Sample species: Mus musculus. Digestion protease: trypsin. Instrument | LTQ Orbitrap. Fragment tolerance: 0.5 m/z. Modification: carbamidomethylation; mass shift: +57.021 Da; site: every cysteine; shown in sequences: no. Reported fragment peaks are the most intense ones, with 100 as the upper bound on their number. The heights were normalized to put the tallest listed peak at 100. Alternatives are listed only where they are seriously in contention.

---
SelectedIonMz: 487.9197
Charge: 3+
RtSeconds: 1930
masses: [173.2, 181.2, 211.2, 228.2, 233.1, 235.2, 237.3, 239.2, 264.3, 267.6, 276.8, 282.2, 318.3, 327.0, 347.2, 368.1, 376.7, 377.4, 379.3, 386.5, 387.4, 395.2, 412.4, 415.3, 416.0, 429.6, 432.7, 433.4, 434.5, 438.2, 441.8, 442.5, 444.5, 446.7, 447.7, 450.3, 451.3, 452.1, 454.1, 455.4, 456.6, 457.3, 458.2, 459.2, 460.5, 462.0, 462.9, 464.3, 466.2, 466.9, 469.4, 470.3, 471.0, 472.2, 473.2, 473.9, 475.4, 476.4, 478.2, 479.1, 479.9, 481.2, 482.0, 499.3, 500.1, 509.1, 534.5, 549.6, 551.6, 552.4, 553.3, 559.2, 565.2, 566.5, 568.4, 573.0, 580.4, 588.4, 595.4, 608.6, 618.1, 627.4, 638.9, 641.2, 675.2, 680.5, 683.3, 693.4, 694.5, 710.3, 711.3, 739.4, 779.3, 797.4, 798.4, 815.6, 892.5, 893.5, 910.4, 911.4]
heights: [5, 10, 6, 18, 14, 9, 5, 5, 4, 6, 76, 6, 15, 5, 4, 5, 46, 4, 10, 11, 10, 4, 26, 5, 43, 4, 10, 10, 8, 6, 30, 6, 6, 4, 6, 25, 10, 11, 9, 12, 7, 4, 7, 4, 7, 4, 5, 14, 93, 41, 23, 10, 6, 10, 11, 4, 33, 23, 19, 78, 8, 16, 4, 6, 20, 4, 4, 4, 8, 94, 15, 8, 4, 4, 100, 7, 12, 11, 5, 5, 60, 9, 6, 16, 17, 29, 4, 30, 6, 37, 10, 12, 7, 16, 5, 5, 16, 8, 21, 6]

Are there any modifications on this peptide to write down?
Yes, the following: a heavy SILAC label on R12.

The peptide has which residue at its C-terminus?
Arginine, i.e. R.

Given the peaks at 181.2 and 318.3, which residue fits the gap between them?
Spacing 137.1 -> histidine (H), residue mass 137.1.

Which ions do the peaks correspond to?
568.4: y9++, 552.4: y4, 276.8: y4++, 618.1: y10++, 376.7: y6++, 710.3: b6, 910.4: b8, 500.1: y8++, 228.2: b2, 675.2: y11++, 797.4: b7, 641.2: b11++, 553.3: y4 iso1, 318.3: y2, 464.3: b4, 455.4: y3, 711.3: b6 iso1, 181.2: y1, 211.2: b2-NH3, 911.4: b8 iso1, 798.4: b7 iso1, 595.4: b5

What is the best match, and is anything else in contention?
1. LNVHMDSIPHHR[Label:13C(6)] (99%)

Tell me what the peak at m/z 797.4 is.
You are looking at b7 at m/z 797.4, which corresponds to the first 7 residues (LNVHMDS), charge 1+.

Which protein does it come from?
Thioredoxin reductase-like selenoprotein T (Selenot, P62342), residues 183 to 194.

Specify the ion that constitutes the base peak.
That's y9++ at m/z 568.4, in other words the last 9 residues (HMDSIPHHR), charge 2+.